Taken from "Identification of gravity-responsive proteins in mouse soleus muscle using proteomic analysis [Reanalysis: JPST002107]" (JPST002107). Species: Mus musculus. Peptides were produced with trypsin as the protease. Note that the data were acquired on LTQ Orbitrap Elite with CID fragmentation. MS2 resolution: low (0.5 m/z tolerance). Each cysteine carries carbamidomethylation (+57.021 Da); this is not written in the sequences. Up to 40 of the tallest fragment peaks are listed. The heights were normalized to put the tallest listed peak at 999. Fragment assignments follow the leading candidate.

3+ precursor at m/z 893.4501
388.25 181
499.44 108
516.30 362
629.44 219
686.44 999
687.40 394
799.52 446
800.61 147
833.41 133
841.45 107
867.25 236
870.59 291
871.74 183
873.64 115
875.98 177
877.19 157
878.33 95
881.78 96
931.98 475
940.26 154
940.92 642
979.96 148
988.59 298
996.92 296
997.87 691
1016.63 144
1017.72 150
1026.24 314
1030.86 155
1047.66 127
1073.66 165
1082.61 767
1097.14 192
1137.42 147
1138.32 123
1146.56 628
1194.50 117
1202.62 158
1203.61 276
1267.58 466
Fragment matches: 388.25 y3 +LQK, 516.30 y4 +Q, 629.44 y5 +I, 686.44 y6 +G, 799.52 y7 +I, 870.59 y8 +A, 1194.50 b10, 940.92 b16++, 996.92 b17++ +I, 1202.62 b21++, 833.41 b7-H2O, 1016.63 b18-H2O++, 687.40 y6 iso1, 800.61 y7 iso1, 871.74 y8 iso1
Plausible peptides:
1. EFEMSNLQSKIEDEQAIGIQLQK: probable
PTMs: none
Formula: C115H188N30O41S
Precursor error: +0.6 ppm
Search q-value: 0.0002
Protein: Myosin-2 (Myh2, G3UW82)
Location: 1091-1113
Measured neutral mass: 2677.328 Da